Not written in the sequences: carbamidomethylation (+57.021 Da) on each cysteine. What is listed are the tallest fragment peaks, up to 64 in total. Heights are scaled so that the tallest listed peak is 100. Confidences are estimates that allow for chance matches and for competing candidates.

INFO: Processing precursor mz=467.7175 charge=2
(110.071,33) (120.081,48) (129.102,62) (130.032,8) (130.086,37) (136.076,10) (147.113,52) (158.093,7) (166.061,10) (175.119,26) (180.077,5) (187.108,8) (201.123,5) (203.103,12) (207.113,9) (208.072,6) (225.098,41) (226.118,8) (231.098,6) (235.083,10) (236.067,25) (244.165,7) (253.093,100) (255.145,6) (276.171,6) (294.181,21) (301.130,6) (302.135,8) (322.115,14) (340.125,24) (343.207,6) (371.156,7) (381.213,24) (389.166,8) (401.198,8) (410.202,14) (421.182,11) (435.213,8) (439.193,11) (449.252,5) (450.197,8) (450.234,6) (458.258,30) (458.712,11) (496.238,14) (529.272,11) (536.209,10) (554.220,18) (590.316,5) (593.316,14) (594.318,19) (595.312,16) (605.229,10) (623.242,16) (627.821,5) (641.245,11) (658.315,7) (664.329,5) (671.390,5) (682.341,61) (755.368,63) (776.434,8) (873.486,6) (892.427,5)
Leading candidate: DHSVDSFK
How sure: favoured, 70%
Close rivals: DHSVN(deam)SFK, outside chance, 20%
Different peptides fit this precursor.
Fragment annotation (first sequence): 253.09 is b2, 129.10 is y1-18, 682.34 is y6, 147.11 is y1, 120.08 is imm. F, 225.10 is a2, 130.09 is y1-17, 110.07 is imm. H, 381.21 is y3, 340.13 is b3, 294.18 is y2, 554.22 is b5, 595.31 is y5, 623.24 is b6-18, 496.24 is y4, 322.12 is b3-18, 410.20 is y7^2, 421.18 is b4-18, 458.71 is parent-18^2, 439.19 is b4, 235.08 is b2-18, 536.21 is b5-18, 302.14 is int(SVD), 389.17 is int(SVDS), 187.11 is int(SV), 401.20 is y7-18^2, 276.17 is y2-18, 664.33 is y6-18

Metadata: This one is from Homo sapiens. The sample: clinical group: histologically normal; time: adult; material: natural killer cells; extract: SDS-PAGE gel protein fractionation; method: gel fractionation, LTQ Orbitrap Elite; fraction: 05. The digest was prepared with trypsin. Spectra were acquired by HCD fragmentation.